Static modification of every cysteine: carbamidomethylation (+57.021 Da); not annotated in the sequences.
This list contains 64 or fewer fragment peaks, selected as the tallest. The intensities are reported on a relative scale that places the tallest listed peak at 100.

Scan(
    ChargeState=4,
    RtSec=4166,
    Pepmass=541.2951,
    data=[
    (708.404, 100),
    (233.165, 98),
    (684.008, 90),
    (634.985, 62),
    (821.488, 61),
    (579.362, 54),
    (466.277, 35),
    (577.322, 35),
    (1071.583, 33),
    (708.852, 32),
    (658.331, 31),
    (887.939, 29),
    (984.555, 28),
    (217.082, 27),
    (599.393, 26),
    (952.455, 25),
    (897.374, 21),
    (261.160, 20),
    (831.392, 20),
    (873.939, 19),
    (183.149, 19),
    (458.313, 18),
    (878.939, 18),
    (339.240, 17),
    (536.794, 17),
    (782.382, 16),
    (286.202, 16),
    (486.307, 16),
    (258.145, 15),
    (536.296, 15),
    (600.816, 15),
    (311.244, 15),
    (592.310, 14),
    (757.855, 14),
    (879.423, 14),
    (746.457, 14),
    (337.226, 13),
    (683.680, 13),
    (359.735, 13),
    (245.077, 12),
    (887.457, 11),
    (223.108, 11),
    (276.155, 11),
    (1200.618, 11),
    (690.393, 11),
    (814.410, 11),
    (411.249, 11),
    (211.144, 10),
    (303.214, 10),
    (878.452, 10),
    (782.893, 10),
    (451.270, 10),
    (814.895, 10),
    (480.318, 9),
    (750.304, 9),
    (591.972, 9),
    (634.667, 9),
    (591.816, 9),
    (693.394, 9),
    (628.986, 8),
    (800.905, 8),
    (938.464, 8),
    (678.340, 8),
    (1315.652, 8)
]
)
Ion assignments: y2 +RK = 303.214, y3 +Y = 466.277, y4 +L = 579.362, y5 +E = 708.404, y6 +L = 821.488, y6 2+ = 411.249, y7 +Y = 984.555, y8 +S = 1071.583, y8 2+ = 536.296, y9 +E = 1200.618, y9 2+ = 600.816, y10 +D = 1315.652, y10 2+ = 658.331, y11 2+ +T = 708.852, y12 2+ +F = 782.382, y14 2+ +PI = 887.457, y14 3+ = 591.972, y15 3+ +K = 634.667, b2 +FI = 261.160, b4 +KP = 486.307, b5 +I = 599.393, b6 +F = 746.457, y5-H2O = 690.393, y9-H2O 2+ = 591.816, y14-H2O 2+ = 878.452, y14-NH3 2+ = 878.939, a2 = 233.165, a4 = 458.313, p-H2O 4+ = 536.794, int PI-CO = 183.149, int PI = 211.144, int TD = 217.082, int DE = 245.077, int IKP = 339.240, y14 3+ isotope = 592.310
Proposed sequence: FIKPIFTDESYLELYRK
ID confidence: 99%
Error: +2.5 ppm | Explained intensity: 61% | Bond coverage: 14 of 16 | Observed mass: 2161.151 Da

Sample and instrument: The sample originates from Homo sapiens. Sample conditions: strain: U2OS; treatment: untreated; time: 0 h; extract: His10-SUMO-2 conjugate purification (denaturing). The sample was digested using trypsin. Dissociation method: HCD.